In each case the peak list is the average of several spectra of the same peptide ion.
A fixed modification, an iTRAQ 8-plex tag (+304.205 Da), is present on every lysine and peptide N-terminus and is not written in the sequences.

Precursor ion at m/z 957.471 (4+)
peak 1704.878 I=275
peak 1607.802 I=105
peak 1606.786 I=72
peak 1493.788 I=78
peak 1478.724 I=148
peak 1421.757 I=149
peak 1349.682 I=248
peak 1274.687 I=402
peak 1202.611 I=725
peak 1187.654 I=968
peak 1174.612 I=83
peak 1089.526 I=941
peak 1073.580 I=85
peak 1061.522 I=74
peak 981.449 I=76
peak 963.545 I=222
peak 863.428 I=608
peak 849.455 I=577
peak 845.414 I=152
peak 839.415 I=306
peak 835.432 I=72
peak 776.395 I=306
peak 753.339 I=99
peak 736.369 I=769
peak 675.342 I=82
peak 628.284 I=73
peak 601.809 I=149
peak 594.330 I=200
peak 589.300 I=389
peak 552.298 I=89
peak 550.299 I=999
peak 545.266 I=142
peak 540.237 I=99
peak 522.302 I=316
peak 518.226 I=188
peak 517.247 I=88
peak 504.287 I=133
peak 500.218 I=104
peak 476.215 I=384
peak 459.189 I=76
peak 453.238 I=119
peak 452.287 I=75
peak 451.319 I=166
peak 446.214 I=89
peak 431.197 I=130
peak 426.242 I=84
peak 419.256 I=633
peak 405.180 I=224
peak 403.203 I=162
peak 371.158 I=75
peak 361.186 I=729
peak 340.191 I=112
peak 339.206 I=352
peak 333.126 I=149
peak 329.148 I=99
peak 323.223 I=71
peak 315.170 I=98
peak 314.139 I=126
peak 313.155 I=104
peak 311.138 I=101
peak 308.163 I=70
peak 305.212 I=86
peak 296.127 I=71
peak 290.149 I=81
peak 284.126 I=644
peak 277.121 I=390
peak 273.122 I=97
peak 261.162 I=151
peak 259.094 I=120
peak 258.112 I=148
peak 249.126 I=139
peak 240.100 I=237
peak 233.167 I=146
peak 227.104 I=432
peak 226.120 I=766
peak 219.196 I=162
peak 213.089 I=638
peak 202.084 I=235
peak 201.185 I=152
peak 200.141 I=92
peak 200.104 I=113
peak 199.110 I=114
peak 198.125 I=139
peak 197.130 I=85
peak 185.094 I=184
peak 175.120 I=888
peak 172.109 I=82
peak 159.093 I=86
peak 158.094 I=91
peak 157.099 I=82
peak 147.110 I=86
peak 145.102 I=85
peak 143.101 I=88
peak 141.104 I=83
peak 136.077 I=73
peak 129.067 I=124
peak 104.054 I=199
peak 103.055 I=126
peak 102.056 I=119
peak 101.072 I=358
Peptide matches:
* NMPESPEIFEQAMSNLPDAFSPQLLFLDADR	high
Molecular formula: C163[13C]7H260N41[15N]O54S2
Calculated mass: 3825.8537 Da
Matched intensity: 85%
Protein's organism: Escherichia coli
Residues the ladder does not order: P3-E4, P6-E7, A12-L16, P17-A19, P22-L24
Annotation: 101.072 immonium Q; 102.056 immonium E; 104.054 immonium M; 157.099 internal-SP-CO; 158.094 y1-NH3; 172.109 internal-QA-CO; 175.120 y1; 185.094 internal-SP; 198.125 internal-PQ-CO; 199.110 internal-PE-CO; 200.104 internal-QA; 202.084 internal-SN; 213.089 internal-PD; 226.120 internal-PQ; 227.104 internal-PE; 233.167 internal-IF-CO; 240.100 internal-EQ-H2O; 249.126 internal-FE-CO; 258.112 internal-EQ; 261.162 internal-IF; 273.122 y2-NH3; 277.121 internal-FE; 284.126 internal-PDA; 290.149 y2; 296.127 internal-PES-H2O; 305.212 intact tag; 311.138 internal-EQA-H2O; 313.155 internal-SPQ; 314.139 internal-PES; 315.170 internal-SNL; 329.148 internal-EQA; 333.126 internal-MSN; 339.206 internal-PQL; 340.191 internal-PEI; 361.186 y3; 403.203 internal-AFSP; 405.180 internal-FEQ; 419.256 b1; 426.242 internal-SPQL; 431.197 internal-PDAF; 446.214 internal-MSNL; 452.287 internal-PQLL; 459.189 y4-NH3; 476.215 y4; 518.226 internal-PDAFS; 522.302 a2; 540.237 internal-PESPE; 550.299 b2; 589.300 y5; 594.330 y10^2; 736.369 y6; 776.395 b4; 835.432 a5; 845.414 b5-H2O; 849.455 y7; 863.428 b5; 1061.522 a7; 1073.580 y9-NH3; 1089.526 b7; 1174.612 a8; 1187.654 y10; 1202.611 b8; 1274.687 y11; 1349.682 b9; 1421.757 y12; 1478.724 b10; 1606.786 b11; 1607.802 b11+i; 1704.878 y15

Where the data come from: Sample species: Escherichia coli. The peptide ions were fragmented by HCD.